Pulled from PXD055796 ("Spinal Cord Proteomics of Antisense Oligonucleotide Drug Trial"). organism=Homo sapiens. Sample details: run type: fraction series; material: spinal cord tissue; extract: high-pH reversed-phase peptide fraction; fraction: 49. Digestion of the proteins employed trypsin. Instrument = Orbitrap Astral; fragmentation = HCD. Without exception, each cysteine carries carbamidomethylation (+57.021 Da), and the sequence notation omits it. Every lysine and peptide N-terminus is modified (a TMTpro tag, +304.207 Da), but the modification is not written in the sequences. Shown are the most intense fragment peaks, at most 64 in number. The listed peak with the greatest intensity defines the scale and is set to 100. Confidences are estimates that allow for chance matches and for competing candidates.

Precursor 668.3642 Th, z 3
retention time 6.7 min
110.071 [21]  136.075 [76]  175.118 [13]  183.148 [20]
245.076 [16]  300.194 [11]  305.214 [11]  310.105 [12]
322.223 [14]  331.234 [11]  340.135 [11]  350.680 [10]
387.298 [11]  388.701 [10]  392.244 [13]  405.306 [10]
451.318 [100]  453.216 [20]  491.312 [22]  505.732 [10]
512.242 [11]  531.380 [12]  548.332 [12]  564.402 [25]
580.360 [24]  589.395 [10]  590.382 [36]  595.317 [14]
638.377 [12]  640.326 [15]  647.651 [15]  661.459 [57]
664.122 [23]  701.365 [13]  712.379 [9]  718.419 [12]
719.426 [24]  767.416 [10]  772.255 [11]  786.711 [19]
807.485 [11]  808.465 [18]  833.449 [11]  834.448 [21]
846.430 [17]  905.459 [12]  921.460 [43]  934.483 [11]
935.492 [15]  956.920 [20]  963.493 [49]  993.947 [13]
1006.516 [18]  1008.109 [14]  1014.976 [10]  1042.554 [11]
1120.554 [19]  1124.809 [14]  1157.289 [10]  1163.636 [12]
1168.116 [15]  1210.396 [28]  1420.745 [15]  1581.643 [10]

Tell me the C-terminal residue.
Lysine (K)

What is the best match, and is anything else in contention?
SVVEDEYSEPLK (secure, 99%)

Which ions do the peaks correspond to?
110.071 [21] [?]  136.075 [76] [imm(Y)]  175.118 [13] [?]  183.148 [20] [?]
245.076 [16] [?]  300.194 [11] [?]  305.214 [11] [cleaved tag]  310.105 [12] [?]
322.223 [14] [?]  331.234 [11] [y3 2+]  340.135 [11] [?]  350.680 [10] [?]
387.298 [11] [?]  388.701 [10] [?]  392.244 [13] [b1]  405.306 [10] [?]
451.318 [100] [y1]  453.216 [20] [?]  491.312 [22] [b2]  505.732 [10] [?]
512.242 [11] [?]  531.380 [12] [?]  548.332 [12] [?]  564.402 [25] [y2]
580.360 [24] [?]  589.395 [10] [?]  590.382 [36] [b3]  595.317 [14] [?]
638.377 [12] [?]  640.326 [15] [?]  647.651 [15] [?]  661.459 [57] [y3]
664.122 [23] [?]  701.365 [13] [?]  712.379 [9] [?]  718.419 [12] [?]
719.426 [24] [b4]  767.416 [10] [?]  772.255 [11] [?]  786.711 [19] [?]
807.485 [11] [?]  808.465 [18] [?]  833.449 [11] [?]  834.448 [21] [b5]
846.430 [17] [?]  905.459 [12] [?]  921.460 [43] [?]  934.483 [11] [?]
935.492 [15] [a6]  956.920 [20] [?]  963.493 [49] [b6]  993.947 [13] [?]
1006.516 [18] [?]  1008.109 [14] [?]  1014.976 [10] [?]  1042.554 [11] [?]
1120.554 [19] [?]  1124.809 [14] [?]  1157.289 [10] [?]  1163.636 [12] [?]
1168.116 [15] [?]  1210.396 [28] [?]  1420.745 [15] [?]  1581.643 [10] [?]

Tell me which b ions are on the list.
b1, b2, b3, b4, b5 and b6.

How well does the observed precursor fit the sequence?
Against the calculated m/z of 668.3658, the error is -2.4 ppm.